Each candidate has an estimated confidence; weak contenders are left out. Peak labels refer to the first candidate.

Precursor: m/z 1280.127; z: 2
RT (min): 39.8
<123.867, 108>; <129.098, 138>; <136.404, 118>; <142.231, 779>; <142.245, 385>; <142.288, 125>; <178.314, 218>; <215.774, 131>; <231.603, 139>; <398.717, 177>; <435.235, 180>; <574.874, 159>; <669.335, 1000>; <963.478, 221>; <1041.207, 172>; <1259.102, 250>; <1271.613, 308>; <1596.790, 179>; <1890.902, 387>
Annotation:
m/z 435.235: y(3)
m/z 669.335: y(5)
m/z 963.478: b(10)
m/z 1271.613: precursor-NH3 2+
m/z 1596.790: y(15)
m/z 1890.902: b(20)
ID: GAQGGPRPQNPPAPGPAPQDAYPYR, 60%; alternatively none of these, 40%
Neutral mass: 2558.239 Da

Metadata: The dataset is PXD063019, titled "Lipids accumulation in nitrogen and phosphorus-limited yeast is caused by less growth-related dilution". The study's record names Yarrowia lipolytica and Rhodotorula toruloides. The study tests whether lipid accumulation in nitrogen- or phosphorus-limited oleaginous yeasts comes from higher lipid biosynthetic flux or from less dilution by growth, using 13C-glucose tracing and quantitative proteomics in Rhodotorula toruloides and Yarrowia lipolytica. These runs are label-free, absolute-quantification proteomics of R. toruloides lysate spiked with the UPS2 standard and fractionated by reverse-phase HPLC. Sample details: strain: IFO0880; material: cells; method: label-free data-dependent acquisition, Orbitrap Fusion Lumos. For digestion, trypsin was used. The fragmentation method was HCD.